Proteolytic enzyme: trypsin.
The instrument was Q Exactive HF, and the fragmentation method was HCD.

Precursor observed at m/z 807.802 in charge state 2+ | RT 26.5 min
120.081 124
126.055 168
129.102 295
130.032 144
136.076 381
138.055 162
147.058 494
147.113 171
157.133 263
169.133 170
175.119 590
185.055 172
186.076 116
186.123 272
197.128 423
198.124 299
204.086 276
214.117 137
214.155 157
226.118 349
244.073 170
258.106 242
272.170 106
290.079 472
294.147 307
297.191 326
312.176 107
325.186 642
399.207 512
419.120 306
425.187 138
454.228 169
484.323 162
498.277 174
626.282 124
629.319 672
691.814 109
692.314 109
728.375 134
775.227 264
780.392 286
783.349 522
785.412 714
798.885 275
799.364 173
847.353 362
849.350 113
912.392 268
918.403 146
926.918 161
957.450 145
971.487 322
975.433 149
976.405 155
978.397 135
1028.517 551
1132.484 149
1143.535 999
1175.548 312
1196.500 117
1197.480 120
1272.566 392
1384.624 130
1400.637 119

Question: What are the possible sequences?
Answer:
1) C[+71.0371]DEGYESGFMMM[+15.9949]K [95%]
2) C[+71.0371]DEGYESGFMM[+15.9949]MK [5%]
The doubt is over which residue is modified.

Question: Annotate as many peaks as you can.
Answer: F immonium at 120.081, y1-H2O+ at 129.102, Y immonium at 136.076, a1+ at 147.058, y1+ at 147.113, b2+ at 290.079, y2+ at 294.147, b3+ at 419.120, y3+ at 425.187, y7-CH4SO+ at 783.349, y7+ at 847.353, y8-CH4SO+ at 912.392, y8+ at 976.405, y10-CH4SO+ at 1132.484, y10+ at 1196.500

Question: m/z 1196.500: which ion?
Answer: m/z 1196.500 = y10+; the last 10 residues (GYESGFMMMK), charge 1+.

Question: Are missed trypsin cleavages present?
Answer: No site was missed.